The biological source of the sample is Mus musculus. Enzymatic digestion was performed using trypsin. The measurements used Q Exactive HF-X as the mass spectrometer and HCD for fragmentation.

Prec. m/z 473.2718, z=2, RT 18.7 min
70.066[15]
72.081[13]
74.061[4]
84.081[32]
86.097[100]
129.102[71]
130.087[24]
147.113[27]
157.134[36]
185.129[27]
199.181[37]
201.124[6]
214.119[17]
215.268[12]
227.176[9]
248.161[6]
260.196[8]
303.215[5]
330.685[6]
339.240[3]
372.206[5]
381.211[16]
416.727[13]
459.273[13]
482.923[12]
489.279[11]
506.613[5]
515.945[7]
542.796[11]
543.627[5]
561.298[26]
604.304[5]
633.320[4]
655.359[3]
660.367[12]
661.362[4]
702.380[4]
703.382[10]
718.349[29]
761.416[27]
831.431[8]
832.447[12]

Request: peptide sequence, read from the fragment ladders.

Precursor record: m/z 473.2718 | charge 2+ | neutral mass 944.529 Da.

y series, C-terminal residue first, counted from water plus a proton (19.018):
y1 147.113: +128.095 = K
y2 303.215: +156.102 = R
y4 561.298: +258.083 = possibly E + E
y5 660.367: +99.069 = V
y6 761.416: +101.049 = T
y7 832.447: +71.031 = A
Whole peptide (MH+) minus the last y ion: 113.09 = L/I

The steps fix LATV<gap 258.083>RK, where a mass stands for residues that they leave open. L is written for L/I.

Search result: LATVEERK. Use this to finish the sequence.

258.083 = EE (calculated 258.085)
The whole peptide comes to 944.529 Da, against 944.529 measured.

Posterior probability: 0.99
Explained peaks:
ion	m/z
imm V	72.081
imm T	74.061
imm K-NH3	84.081
imm L/I	86.097
y1-H2O	129.102
y1-NH3	130.087
y1	147.113
a2	157.134
b2	185.129
int(TV)	201.124
y2	303.215
y5 2+	330.685
y6-H2O 2+	372.206
y6 2+	381.211
y7 2+	416.727
y4	561.298
y5	660.367
y6	761.416
y7	832.447